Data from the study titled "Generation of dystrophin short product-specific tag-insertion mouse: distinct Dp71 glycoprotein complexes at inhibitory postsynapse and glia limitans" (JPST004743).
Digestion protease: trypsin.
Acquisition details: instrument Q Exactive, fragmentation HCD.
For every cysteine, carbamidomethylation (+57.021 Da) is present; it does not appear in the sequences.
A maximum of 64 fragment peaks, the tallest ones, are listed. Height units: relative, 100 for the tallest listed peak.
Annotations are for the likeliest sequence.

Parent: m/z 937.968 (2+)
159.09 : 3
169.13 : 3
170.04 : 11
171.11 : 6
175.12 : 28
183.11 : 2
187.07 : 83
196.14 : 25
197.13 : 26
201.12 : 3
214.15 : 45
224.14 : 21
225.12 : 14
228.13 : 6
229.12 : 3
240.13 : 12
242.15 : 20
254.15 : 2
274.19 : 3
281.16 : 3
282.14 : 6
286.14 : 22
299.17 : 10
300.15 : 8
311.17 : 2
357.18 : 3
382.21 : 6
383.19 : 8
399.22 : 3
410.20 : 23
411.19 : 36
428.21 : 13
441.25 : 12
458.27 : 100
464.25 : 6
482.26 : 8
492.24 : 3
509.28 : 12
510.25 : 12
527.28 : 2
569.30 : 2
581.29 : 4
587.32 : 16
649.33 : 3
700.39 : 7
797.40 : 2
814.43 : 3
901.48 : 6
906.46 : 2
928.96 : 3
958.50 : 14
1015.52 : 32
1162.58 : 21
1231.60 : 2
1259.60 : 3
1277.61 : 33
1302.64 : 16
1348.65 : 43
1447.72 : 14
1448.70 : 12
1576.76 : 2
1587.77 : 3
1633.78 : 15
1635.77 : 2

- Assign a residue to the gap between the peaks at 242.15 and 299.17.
  That is a gap of 57.02, so it matches glycine (G) (residue mass 57.02).

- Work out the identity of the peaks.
  175.12 y1, 274.19 y2, 458.27 y4, 587.32 y5, 700.39 y6, 814.43 y7, 901.48 y8, 958.50 y9, 1015.52 y10, 1162.58 y11, 1277.61 y12, 1348.65 y13, 1447.72 y14, 1576.76 y15, 1633.78 y16, 242.15 b2, 299.17 b3, 428.21 b4, 527.28 b5, 441.25 y4-NH3, 569.30 y5-H2O, 1259.60 y12-H2O, 224.14 b2-H2O, 225.12 b2-NH3, 281.16 b3-H2O, 282.14 b3-NH3, 410.20 b4-H2O, 411.19 b4-NH3, 509.28 b5-H2O, 510.25 b5-NH3, 581.29 b6-NH3, 214.15 a2, 928.96 precursor-H2O²⁺, 171.11 int LG, 187.07 int GE, 201.12 int EV-CO, 228.13 int NI, 229.12 int EV, 286.14 int GEV, 300.15 int LGE, 357.18 int NIE, 399.22 int LGEV

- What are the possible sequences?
  QLGEVAS[+27.9949]FGGSNIEPSVR (confidence 90%)

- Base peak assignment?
  m/z 458.27 = y4; the last 4 residues (PSVR), charge 1+.

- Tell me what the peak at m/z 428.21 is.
  m/z 428.21 is due to b4, that is, the first 4 residues (QLGE), charge 1+.

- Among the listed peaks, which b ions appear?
  b2, b3, b4 and b5.